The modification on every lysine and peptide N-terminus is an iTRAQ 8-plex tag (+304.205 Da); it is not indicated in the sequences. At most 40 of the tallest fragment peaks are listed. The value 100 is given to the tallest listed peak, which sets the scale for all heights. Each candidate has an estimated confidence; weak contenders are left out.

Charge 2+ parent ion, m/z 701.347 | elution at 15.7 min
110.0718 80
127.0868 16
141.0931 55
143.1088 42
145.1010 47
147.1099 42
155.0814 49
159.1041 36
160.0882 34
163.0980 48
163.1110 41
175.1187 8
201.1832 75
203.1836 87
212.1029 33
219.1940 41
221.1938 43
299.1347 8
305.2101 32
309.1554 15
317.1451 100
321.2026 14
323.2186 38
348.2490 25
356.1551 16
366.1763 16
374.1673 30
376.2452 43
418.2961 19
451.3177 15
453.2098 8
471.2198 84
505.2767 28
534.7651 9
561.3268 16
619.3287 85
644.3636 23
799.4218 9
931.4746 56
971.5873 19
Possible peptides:
* AENPTNPGPGGS [very likely]
Modified residues: only the fixed ones; Chemical formula: C51[13C]7H92N17[15N]O22; Bonds covered: 5 of 11; Peptide ends: one end was not made by the enzyme
Annotated peaks:
  212.10 internal GPG
  299.13 y4-H2O
  305.21 intact tag
  309.16 internal PGPG
  317.15 y4
  348.25 a1
  356.16 y5-H2O
  366.18 internal NPGP
  374.17 y5
  376.25 b1
  453.21 y6-H2O
  471.22 y6
  619.33 b3
  799.42 b5-H2O
  931.47 b6

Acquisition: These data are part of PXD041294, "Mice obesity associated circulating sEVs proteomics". Sample conditions: organism: Mus musculus; strain: C57BL/6; material: circulating small extracellular vesicles from blood; extract: ultracentrifugation-purified small extracellular vesicles, tryptic peptides; diet: control diet and high fat diet samples mixed (iTRAQ). Digestion protease: trypsin. Instrument of acquisition: Q Exactive.